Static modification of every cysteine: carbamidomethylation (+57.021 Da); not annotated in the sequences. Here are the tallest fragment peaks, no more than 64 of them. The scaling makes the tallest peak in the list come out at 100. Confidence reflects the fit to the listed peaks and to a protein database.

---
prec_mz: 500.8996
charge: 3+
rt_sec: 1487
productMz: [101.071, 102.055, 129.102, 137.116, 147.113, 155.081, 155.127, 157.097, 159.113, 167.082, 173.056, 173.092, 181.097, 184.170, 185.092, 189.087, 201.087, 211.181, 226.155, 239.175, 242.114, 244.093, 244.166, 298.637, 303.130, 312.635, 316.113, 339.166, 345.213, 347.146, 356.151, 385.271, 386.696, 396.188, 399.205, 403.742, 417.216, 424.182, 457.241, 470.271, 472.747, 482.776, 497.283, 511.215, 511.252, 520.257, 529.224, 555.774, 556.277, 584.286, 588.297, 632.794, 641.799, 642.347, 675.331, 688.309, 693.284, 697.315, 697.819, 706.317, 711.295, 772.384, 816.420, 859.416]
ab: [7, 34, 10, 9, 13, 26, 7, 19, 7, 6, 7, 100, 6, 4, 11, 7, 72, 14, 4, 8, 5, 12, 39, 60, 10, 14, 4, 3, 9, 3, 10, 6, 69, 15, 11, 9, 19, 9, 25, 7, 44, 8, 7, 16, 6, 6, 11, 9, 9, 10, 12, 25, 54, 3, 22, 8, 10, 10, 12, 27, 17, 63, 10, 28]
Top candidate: AEDGATPSPSNETPK
How sure: very high
Not ruled out: none in contention
Mods: none | Precursor mass error: +2.0 ppm | Intensity explained: 59% | Cleavages seen: 9 of 14 | Protein match: Myristoylated alanine-rich C-kinase substrate (MARCKS, P29966) | Residues: 138-152 | Order not fixed by the main ion series: A1-E2, G4-P7, N11-E12
Annotation: {"immonium E": 102.055, "y(1)-H2O": 129.102, "y(1)": 147.113, "int PS-CO": 157.097, "int PS-H2O": 167.082, "int DG": 173.056, "a(2)": 173.092, "int PS": 185.092, "b(2)": 201.087, "y(2)-H2O": 226.155, "int NE": 244.093, "y(2)": 244.166, "b(3)": 316.113, "y(3)": 345.213, "y(7) 2+": 386.696, "y(10)-H2O 2+": 520.257, "int PSNET": 529.224, "y(11)-H2O 2+": 555.774, "y(11)-H2O 2+ iso1": 556.277, "y(12)-H2O 2+": 584.286, "y(5)": 588.297, "y(13)-H2O 2+": 641.799, "y(6)": 675.331, "y(14)-H2O 2+": 706.317, "b(8)-H2O": 711.295, "y(7)": 772.384, "y(8)": 859.416}

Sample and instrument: Material from Homo sapiens was analysed. Sample conditions: material: cells; strain: 143B.TK- and its rho0 derivative (mixed); method: SILAC labelling, Q Exactive; silac mix: rho0 cells versus parental 143B.TK- cells. Proteins were subjected to digestion with trypsin. Peptides were fragmented with HCD.